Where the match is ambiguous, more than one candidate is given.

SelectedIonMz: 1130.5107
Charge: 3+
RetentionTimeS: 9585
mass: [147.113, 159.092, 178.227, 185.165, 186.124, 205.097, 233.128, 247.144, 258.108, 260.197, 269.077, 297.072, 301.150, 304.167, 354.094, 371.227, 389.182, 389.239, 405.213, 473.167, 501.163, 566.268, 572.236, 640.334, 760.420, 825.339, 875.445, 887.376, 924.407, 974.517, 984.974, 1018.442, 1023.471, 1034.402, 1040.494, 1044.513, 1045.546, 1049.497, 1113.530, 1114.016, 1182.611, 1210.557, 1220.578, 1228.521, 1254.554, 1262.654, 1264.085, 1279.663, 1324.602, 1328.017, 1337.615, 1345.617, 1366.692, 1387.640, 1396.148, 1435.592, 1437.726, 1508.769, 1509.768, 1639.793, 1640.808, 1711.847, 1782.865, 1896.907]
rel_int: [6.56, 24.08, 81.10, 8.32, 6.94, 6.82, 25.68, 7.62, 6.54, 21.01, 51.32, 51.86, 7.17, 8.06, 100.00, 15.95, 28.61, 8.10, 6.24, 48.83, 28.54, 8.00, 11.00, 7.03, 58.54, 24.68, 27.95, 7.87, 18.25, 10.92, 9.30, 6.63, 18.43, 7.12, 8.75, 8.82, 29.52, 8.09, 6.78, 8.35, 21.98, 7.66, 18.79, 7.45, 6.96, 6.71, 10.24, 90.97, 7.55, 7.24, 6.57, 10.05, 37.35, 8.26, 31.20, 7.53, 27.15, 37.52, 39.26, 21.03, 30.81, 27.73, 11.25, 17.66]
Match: C(mmts)FGFVTYSNVEEADAAMAASPHAVDGNTVELK
Confidence: confident
Molecular formula: C146H221N37O50S3 | Calculated mass: 3388.5050 Da | Share of listed intensity explained: 60% | Cleavages seen: 17 of 31 | Protein match: Heterogeneous nuclear ribonucleoprotein A0 (Hnrnpa0, Q9CX86) | Residues: 49-80
Fragment annotation: y1 at 147.113, y2 at 260.197, y3 at 389.239, y7 at 760.420, y8 at 875.445, y9 at 974.517, y10 at 1045.546, y11 at 1182.611, y12 at 1279.663, y12 2+ at 640.334, y13 at 1366.692, y14 at 1437.726, y15 at 1508.769, y19 at 1896.907, y22 2+ at 1113.530, b2 at 297.072, b3 at 354.094, b4 at 501.163, y3-H2O at 371.227, y21-NH3 2+ at 1040.494, a2 at 269.077, a4 at 473.167, int(FG) at 205.097, int(FV) at 247.144, int(ADA) at 258.108, int(SNV) at 301.150, int(GFV) at 304.167, int(GFVT) at 405.213, y15 isotope at 1509.768

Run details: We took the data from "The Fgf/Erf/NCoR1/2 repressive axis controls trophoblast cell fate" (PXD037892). Species: Mus musculus. Sample details: strain: TSGFP trophoblast stem cell line; material: trophoblast stem cells; genotype: Tbl1x-3xFlag overexpression; treatment: PD0325901; dose: 3 µM; extract: anti-FLAG co-immunoprecipitation of nuclear extract, on-bead digest; method: Orbitrap Fusion Lumos. Cleavage enzyme: trypsin. Fragmentation | HCD.